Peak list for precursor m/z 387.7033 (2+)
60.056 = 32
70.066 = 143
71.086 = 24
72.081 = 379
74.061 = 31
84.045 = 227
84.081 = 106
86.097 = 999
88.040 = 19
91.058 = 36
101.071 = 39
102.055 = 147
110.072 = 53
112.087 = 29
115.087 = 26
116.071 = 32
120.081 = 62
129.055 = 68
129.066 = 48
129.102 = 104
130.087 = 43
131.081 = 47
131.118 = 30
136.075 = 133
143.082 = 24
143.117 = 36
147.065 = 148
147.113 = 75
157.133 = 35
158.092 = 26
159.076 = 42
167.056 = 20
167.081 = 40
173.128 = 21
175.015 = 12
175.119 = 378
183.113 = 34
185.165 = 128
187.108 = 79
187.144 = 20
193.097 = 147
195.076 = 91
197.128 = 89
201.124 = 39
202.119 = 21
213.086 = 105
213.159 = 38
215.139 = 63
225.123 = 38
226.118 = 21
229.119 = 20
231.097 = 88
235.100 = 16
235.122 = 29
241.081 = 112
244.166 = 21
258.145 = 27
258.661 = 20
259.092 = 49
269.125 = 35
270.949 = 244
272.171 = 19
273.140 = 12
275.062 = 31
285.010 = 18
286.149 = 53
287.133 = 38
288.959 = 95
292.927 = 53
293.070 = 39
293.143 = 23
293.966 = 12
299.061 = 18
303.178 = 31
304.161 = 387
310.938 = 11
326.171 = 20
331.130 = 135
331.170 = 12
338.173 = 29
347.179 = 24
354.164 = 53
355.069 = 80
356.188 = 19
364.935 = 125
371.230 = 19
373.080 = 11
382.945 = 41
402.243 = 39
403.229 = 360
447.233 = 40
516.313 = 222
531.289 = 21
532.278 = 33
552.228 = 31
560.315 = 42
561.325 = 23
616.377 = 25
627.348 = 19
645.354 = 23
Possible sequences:
* EELAGQK (confidence 80%)
Measured neutral mass: 773.392 Da
Fragment annotation: 84.045 imm E-H2O | 84.081 imm K-NH3 | 86.097 imm L/I | 101.071 imm Q | 102.055 a1 | 129.102 y1-H2O | 130.087 y1-NH3 | 147.113 y1 | 202.119 y4++ | 231.097 a2 | 241.081 b2-H2O | 258.145 y2-NH3 | 258.661 y5++ | 259.092 b2 | 354.164 b3-H2O | 403.229 y4 | 516.313 y5 | 627.348 y6-H2O | 645.354 y6

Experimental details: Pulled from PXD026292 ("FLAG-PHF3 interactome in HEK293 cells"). Sample from Homo sapiens. Sample conditions: strain: HEK293T; material: cells (anti-FLAG immunoprecipitate); treatment: empty vector control; time: 48 h after transfection; extract: glycine eluate, trypsin digest. Enzyme used for proteolysis: trypsin. Fragmentation was carried out by HCD, with Q Exactive as the instrument.